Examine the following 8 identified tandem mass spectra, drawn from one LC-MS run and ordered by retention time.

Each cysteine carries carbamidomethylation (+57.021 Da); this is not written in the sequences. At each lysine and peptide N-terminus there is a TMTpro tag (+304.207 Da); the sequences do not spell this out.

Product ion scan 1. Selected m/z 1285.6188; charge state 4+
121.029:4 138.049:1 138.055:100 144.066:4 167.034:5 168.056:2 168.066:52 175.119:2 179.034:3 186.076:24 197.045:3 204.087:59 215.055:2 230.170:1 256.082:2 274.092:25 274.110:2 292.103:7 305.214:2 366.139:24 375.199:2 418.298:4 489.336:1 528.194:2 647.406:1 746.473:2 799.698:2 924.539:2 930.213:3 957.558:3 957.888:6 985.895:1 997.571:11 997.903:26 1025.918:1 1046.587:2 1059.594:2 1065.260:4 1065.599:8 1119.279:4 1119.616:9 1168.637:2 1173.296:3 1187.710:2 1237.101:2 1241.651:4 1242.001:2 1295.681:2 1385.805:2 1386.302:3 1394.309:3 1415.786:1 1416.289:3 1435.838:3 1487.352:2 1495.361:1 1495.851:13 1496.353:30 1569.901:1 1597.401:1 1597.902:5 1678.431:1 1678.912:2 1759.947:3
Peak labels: y1 +R at 175.119 | y3 +AE at 375.199 | b1 +I at 418.298 | b2 +A at 489.336 | b4 +SA at 647.406 | b5 +V at 746.473 | ox HexNAc fragment at 138.055 | ox HexNAc fragment at 144.066 | ox HexNAc-2H2O at 168.066 | ox HexNAc-H2O at 186.076 | ox HexNAc at 204.087 | ox NeuAc-H2O at 274.092 | ox NeuAc at 292.103 | ox HexHexNAc at 366.139 | ox Hex2HexNAc at 528.194 | Y1(3+) at 997.571 | Y2(3+) at 1065.260 | Y3(3+) at 1119.279 | Y4(3+) at 1173.296 | Y0(2+) at 1394.309 | Y1(2+) at 1495.851 | Y2(2+) at 1597.401 | Y3(2+) at 1678.431 | tag ion at 305.214 | Y1(3+) M+1 at 997.903 | Y2(3+) M+1 at 1065.599 | Y3(3+) M+1 at 1119.616 | Y1(2+) M+1 at 1496.353 | Y2(2+) M+1 at 1597.902
Putative IDs:
1. IASAVQKNATSTKAEAER with an N-glycan of about 2352 Da, composition not settled 90%

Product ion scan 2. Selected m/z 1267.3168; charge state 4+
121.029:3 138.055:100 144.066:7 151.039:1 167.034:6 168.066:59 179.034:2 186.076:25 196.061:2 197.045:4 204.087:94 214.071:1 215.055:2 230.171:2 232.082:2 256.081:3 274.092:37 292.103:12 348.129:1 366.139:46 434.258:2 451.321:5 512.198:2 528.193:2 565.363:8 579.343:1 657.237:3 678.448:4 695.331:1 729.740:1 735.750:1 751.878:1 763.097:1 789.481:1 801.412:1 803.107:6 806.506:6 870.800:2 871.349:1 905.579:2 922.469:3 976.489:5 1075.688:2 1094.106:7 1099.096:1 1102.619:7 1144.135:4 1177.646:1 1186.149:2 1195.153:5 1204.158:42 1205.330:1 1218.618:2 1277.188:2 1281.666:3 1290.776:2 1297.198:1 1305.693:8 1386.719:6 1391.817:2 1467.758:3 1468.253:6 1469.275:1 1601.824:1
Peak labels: y1 +K at 451.321 | y2 +N at 565.363 | y3 +I at 678.448 | y4 +Q at 806.506 | y5 +V at 905.579 | y7 +GL at 1075.688 | y10 +SGA at 1290.776 | y11 +T at 1391.817 | b1 +E at 434.258 | y4-17 at 789.481 | b11-18 at 1281.666 | ox HexNAc fragment at 138.055 | ox HexNAc fragment at 144.066 | ox HexNAc-2H2O at 168.066 | ox HexNAc-H2O at 186.076 | ox HexNAc at 204.087 | ox NeuAc-H2O at 274.092 | ox NeuAc at 292.103 | ox HexHexNAc at 366.139 | ox HexHexNAcFuc at 512.198 | ox Hex2HexNAc at 528.193 | ox HexHexNAcNeuAc at 657.237 | Y1(3+) at 803.107 | Y2(3+) at 870.800 | Y0(2+) at 1102.619 | Y1(2+) at 1204.158 | Y1+Fuc(2+) at 1277.188 | Y2(2+) at 1305.693 | Y3(2+) at 1386.719 | Y4(2+) at 1467.758 | Y4(2+) M+1 at 1468.253
Putative IDs:
1. EAGNHTSGAGLVQINK with an N-glycan of about 2862 Da, composition not settled 90%

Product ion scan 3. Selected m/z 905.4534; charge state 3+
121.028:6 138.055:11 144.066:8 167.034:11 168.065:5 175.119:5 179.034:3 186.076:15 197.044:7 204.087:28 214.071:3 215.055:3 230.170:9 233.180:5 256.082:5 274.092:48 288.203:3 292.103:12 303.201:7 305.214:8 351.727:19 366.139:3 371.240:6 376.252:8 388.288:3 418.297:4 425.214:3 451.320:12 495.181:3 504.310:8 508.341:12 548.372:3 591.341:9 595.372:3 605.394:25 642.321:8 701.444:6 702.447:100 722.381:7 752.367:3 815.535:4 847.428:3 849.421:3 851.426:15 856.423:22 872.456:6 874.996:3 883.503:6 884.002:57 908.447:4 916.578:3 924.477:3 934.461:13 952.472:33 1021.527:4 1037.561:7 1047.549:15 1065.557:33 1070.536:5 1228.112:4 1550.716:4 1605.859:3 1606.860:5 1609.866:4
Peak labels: y1 +K at 451.320 | y2 +G at 508.341 | y3 +P at 605.394 | y3(2+) at 303.201 | y4 +P at 702.447 | y4(2+) at 351.727 | y5 +L at 815.535 | y6 +T at 916.578 | b1 +A at 376.252 | b2 +Q at 504.310 | b3 +S at 591.341 | b4 +M at 722.381 | b5 +E at 851.426 | b6 +T at 952.472 | b7 +L at 1065.557 | b6-18 at 934.461 | b7-18 at 1047.549 | a6 at 924.477 | a7 at 1037.561 | ox HexNAc fragment at 138.055 | ox HexNAc fragment at 144.066 | ox HexNAc-2H2O at 168.065 | ox HexNAc-H2O at 186.076 | ox HexNAc at 204.087 | ox NeuAc-H2O at 274.092 | ox NeuAc at 292.103 | ox HexHexNAc at 366.139 | Y0(2+) at 884.002 | tag ion at 305.214
Putative IDs:
1. AQSMETLPPGK and O-linked sugar of composition HexNAc1Hex1NeuAc2 (+947.323 Da), position not fixed by the fragments 90%

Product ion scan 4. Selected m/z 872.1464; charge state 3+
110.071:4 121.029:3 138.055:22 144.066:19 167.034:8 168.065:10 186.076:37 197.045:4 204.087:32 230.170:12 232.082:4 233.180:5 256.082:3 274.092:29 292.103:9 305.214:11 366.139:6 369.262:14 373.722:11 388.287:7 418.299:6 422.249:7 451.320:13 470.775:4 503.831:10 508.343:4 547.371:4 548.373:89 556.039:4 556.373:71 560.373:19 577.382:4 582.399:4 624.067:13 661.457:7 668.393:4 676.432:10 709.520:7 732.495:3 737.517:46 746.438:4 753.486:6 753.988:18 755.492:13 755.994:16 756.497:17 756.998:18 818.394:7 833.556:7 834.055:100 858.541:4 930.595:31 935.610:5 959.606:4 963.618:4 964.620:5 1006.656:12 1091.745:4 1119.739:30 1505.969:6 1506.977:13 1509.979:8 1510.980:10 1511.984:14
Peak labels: y1 +K at 451.320 | y2 +P at 548.373 | y3 +I at 661.457 | y4 +A at 732.495 | y6 +PT at 930.595 | b1 +K at 737.517 | b1(2+) at 369.262 | b3 +PT at 935.610 | b4 +A at 1006.656 | b4(2+) at 503.831 | b5 +I at 1119.739 | b5(2+) at 560.373 | a1 at 709.520 | a5 at 1091.745 | ox HexNAc fragment at 138.055 | ox HexNAc fragment at 144.066 | ox HexNAc-2H2O at 168.065 | ox HexNAc-H2O at 186.076 | ox HexNAc at 204.087 | ox NeuAc-H2O at 274.092 | ox NeuAc at 292.103 | ox HexHexNAc at 366.139 | Y0(3+) at 556.373 | Y1(3+) at 624.067 | Y0(2+) at 834.055 | tag ion at 305.214
Putative IDs:
1. KPT[Glycan:O-HexNAc1Hex1NeuAc2]AIPK 90%

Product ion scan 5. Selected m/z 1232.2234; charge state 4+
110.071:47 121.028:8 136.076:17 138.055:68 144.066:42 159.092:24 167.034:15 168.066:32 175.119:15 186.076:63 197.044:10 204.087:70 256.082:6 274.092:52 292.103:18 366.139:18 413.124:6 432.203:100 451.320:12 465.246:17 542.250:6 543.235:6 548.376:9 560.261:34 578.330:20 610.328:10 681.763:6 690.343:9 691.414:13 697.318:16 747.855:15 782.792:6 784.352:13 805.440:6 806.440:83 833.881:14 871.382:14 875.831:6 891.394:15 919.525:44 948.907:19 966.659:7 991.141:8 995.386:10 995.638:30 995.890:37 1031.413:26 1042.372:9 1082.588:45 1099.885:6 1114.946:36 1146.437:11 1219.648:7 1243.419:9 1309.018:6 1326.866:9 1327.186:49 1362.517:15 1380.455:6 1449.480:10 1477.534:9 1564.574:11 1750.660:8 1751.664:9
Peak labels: y1 +R at 175.119 | y3 +PC at 432.203 | y4 +Q at 560.261 | y5 +H at 697.318 | y6 +S at 784.352 | y7 +S at 871.382 | y8 +C at 1031.413 | y9 +D at 1146.437 | y11 +ES at 1362.517 | y11(2+) at 681.763 | y12 +D at 1477.534 | y13 +S at 1564.574 | y13(2+) at 782.792 | y14 +W at 1750.660 | y14(2+) at 875.831 | y23(2+) at 1380.455 | b1 +C at 465.246 | b2 +I at 578.330 | b3 +L at 691.414 | b4 +D at 806.440 | b5 +I at 919.525 | b6 +Y at 1082.588 | b7 +H at 1219.648 | b7(2+) at 610.328 | b8(2+) +C at 690.343 | b9(2+) +D at 747.855 | b11(2+) +GD at 833.881 | b12(2+) +D at 891.394 | b13(2+) +D at 948.907 | b16(2+) +CGD at 1114.946 | b19(2+) +WSD at 1309.018 | y4-18 at 542.250 | y4-17 at 543.235 | ox HexNAc fragment at 138.055 | ox HexNAc fragment at 144.066 | ox HexNAc-2H2O at 168.066 | ox HexNAc-H2O at 186.076 | ox HexNAc at 204.087 | ox NeuAc-H2O at 274.092 | ox NeuAc at 292.103 | ox HexHexNAc at 366.139 | Y0(4+) at 995.386 | int HCD at 413.124 | Imm-H at 110.071 | Imm-Y at 136.076 | Imm-W at 159.092 | Y0(4+) M+1 at 995.638 | Y0(4+) M+2 at 995.890 | y14 M+1 at 1751.664
Putative IDs:
1. CILDIYHCDGDDDCGDWSDESDCSSHQPCR + O-linked sugar of composition HexNAc1Hex1NeuAc2 (+947.323 Da) (site open) 90%

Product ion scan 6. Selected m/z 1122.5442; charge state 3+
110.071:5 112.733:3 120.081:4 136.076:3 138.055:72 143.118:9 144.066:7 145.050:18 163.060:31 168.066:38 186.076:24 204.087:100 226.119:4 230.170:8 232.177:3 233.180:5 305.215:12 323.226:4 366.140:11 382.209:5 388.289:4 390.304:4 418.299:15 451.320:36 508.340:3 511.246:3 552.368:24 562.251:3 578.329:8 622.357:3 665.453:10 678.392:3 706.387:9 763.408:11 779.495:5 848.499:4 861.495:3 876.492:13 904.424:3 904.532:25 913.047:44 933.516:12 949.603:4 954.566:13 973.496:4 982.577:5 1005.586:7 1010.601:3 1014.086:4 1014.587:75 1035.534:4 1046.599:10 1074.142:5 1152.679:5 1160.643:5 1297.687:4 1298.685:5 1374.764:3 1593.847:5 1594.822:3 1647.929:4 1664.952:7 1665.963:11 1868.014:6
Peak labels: y1 +K at 451.320 | y2 +T at 552.368 | y3 +L at 665.453 | y4 +N at 779.495 | y6 +GL at 949.603 | b1 +L at 418.299 | b2 +C at 578.329 | b3 +Q at 706.387 | b4 +G at 763.408 | b5 +L at 876.492 | b6 +G at 933.516 | b7 +L at 1046.599 | b8 +N at 1160.643 | b10 +LT at 1374.764 | a1 at 390.304 | a3 at 678.392 | a5 at 848.499 | ox HexNAc fragment at 138.055 | ox HexNAc fragment at 144.066 | ox HexNAc-2H2O at 168.066 | ox HexNAc-H2O at 186.076 | ox HexNAc at 204.087 | ox HexHexNAc at 366.140 | Y0(2+) at 913.047 | Y1(2+) at 1014.587 | tag ion at 305.215
Putative IDs:
1. LCQGLGLN[Glycan:HexNAc2Hex7]LTK 90%

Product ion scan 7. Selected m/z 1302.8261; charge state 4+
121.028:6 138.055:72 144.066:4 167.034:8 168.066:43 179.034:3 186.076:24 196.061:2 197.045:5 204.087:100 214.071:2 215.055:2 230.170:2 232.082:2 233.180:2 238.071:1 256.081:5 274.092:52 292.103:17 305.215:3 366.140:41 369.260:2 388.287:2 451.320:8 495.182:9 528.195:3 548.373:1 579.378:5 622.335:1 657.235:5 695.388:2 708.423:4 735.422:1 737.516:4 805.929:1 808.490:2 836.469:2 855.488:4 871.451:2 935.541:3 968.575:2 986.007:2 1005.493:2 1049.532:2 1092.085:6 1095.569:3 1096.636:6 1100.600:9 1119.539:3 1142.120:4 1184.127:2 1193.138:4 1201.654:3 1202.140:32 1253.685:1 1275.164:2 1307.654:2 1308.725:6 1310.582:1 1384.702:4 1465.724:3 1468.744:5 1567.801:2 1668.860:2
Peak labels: y1 +K at 451.320 | y2 +Q at 579.378 | y3 +E at 708.423 | y4 +F at 855.488 | y5 +L at 968.575 | y7 +GA at 1096.636 | y9 +PD at 1308.725 | y10 +C at 1468.744 | y11 +V at 1567.801 | y12 +T at 1668.860 | ox HexNAc fragment at 138.055 | ox HexNAc fragment at 144.066 | ox HexNAc-2H2O at 168.066 | ox HexNAc-H2O at 186.076 | ox HexNAc at 204.087 | ox NeuAc-H2O at 274.092 | ox NeuAc at 292.103 | ox HexHexNAc at 366.140 | ox Hex2HexNAc at 528.195 | ox HexHexNAcNeuAc at 657.235 | Y0(2+) at 1100.600 | Y1(2+) at 1202.140 | Y1+Fuc(2+) at 1275.164 | Y3(2+) at 1384.702 | Y4(2+) at 1465.724 | tag ion at 305.215
Putative IDs:
1. N[Glycan:HexNAc5Hex6Fuc1NeuAc3]LTVCPDGALFEQK as its M+1 isotope 90%

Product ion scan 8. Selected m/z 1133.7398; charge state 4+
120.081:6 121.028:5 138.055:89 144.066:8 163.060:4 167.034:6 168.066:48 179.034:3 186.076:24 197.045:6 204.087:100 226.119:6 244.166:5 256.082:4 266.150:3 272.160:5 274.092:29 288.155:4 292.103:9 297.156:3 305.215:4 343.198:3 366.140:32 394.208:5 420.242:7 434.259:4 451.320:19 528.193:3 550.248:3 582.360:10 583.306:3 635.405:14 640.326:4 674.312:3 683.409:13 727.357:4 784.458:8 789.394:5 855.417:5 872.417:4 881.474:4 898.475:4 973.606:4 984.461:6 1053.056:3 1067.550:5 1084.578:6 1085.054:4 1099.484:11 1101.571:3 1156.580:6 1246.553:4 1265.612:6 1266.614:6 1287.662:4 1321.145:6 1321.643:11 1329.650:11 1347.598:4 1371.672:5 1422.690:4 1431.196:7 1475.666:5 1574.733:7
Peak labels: y1 +K at 451.320 | y2 +M at 582.360 | y3 +T at 683.409 | y4 +T at 784.458 | y6 +WN at 1084.578 | b1 +D at 420.242 | b2 +Y at 583.306 | b3 +G at 640.326 | b4 +S at 727.357 | b5 +Q at 855.417 | b6 +E at 984.461 | b7 +D at 1099.484 | b8 +F at 1246.553 | b9 +T at 1347.598 | b10 +Q at 1475.666 | b11 +V at 1574.733 | y5-17 at 881.474 | y6-17 at 1067.550 | ox HexNAc fragment at 138.055 | ox HexNAc fragment at 144.066 | ox HexNAc-2H2O at 168.066 | ox HexNAc-H2O at 186.076 | ox HexNAc at 204.087 | ox NeuAc-H2O at 274.092 | ox NeuAc at 292.103 | ox HexHexNAc at 366.140 | ox Hex2HexNAc at 528.193 | Y0(2+) at 1329.650 | Y1(2+) at 1431.196 | Imm-F at 120.081 | tag ion at 305.215
Putative IDs:
1. DYGSQEDFTQVWN[Glycan:HexNAc3Hex6NeuAc1]TTMK as its M+1 isotope 90%

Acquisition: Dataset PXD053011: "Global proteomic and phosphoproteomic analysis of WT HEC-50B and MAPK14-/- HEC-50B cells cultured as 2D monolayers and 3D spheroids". Material from Homo sapiens was analysed. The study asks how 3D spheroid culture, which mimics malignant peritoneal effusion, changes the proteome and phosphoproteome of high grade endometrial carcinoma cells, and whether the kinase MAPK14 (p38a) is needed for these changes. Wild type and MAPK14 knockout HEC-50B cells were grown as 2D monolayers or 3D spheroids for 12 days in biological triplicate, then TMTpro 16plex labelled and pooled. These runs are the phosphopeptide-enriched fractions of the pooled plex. Sample conditions: strain: HEC-50B; material: cells; time: 12 days culture; extract: phosphopeptides (Fe-NTA enrichment); mixed conditions: wild type and MAPK14 knockout, 2D monolayer and 3D spheroid; fraction: 2. The protein sample was treated with trypsin for digestion. Spectra from Orbitrap Exploris 480, fragmentation method HCD.